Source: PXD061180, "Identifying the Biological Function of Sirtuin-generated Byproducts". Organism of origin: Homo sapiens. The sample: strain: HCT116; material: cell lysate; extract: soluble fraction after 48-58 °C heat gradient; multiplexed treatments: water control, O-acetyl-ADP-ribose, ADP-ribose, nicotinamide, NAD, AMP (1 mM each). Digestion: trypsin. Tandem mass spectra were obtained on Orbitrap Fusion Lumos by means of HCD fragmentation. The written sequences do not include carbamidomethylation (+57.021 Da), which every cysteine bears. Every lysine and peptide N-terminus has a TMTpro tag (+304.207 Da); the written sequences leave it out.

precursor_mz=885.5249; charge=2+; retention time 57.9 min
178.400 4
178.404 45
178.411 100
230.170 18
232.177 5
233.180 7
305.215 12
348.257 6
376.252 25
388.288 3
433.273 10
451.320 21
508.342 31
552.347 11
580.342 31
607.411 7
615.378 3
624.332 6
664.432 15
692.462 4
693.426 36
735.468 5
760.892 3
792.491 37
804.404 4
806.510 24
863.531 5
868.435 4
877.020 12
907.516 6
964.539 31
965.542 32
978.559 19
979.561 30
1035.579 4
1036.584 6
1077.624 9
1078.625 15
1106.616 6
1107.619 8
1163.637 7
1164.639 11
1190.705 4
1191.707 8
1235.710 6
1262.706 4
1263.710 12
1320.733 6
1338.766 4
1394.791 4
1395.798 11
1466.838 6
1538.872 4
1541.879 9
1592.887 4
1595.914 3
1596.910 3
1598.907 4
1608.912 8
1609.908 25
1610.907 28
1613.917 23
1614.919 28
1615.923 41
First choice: AGFLIGDGAGVGK, very strong
Molecular formula: C68[13C]14H134N16[15N]4O22
Monoisotopic mass: 1769.0333 Da
Precursor mass error: +1.1 ppm
Backbone bonds with an ion: 12 of 12
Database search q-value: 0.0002
Order taken from the database: none
Peak assignments: 792.491 y6, 693.426 b4, 965.542 y8 iso1, 508.342 y2, 964.539 y8, 580.342 b3, 376.252 b1, 806.510 b5, 451.320 y1, 978.559 b7, 1078.625 a9, 664.432 y4, 305.215 tag ion, 552.347 a3, 433.273 b2, 1077.624 y9, 1107.619 b9 iso1, 1163.637 b10, 607.411 y3, 348.257 a1, 1106.616 b9, 907.516 y7, 863.531 b6, 735.468 y5, 1262.706 b11, 1035.579 b8, 1190.705 y10, 1394.791 y12